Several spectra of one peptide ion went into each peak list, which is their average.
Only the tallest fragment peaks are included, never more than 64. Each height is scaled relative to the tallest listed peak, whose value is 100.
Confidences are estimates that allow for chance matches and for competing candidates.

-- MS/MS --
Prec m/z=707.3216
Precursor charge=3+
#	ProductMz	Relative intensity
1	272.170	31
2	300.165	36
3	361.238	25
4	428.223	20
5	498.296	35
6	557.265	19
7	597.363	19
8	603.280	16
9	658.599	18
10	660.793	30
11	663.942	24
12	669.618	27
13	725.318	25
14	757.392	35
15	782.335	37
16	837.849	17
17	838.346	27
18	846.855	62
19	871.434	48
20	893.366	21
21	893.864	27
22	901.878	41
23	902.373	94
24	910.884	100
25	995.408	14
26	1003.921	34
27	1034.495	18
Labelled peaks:
y3 +TLK	361.238
y4 +H	498.296
y5 +V	597.363
y6 +C(cam)	757.392
y7 +N	871.434
y8 +Y	1034.495
y10(2+) +GN	603.280
y11(2+) +N(deam)	660.793
y12(2+) +E	725.318
y13(2+) +N	782.335
y14(2+) +E	846.855
y15(2+) +Q	910.884
y16(2+) +W	1003.921
y16(3+)	669.618
b2 +IW	300.165
b3 +Q	428.223
b4 +E	557.265
y14-H2O(2+)	837.849
y14-NH3(2+)	838.346
y15-H2O(2+)	901.878
y15-NH3(2+)	902.373
y16-NH3(2+)	995.408
a2	272.170
Suggested sequence: IWQENEN(deam)GNYNC(cam)VHTLK (confidence 98%)
Modified residues: deamidation on N7 and carbamidomethylation on C12
Matched intensity: 90%
Cleavages seen: 13 of 16
Order not fixed by the main ion series: G8-N9, T15-K17

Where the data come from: The sample was sourced from Zea mays. Dissociation method: CID.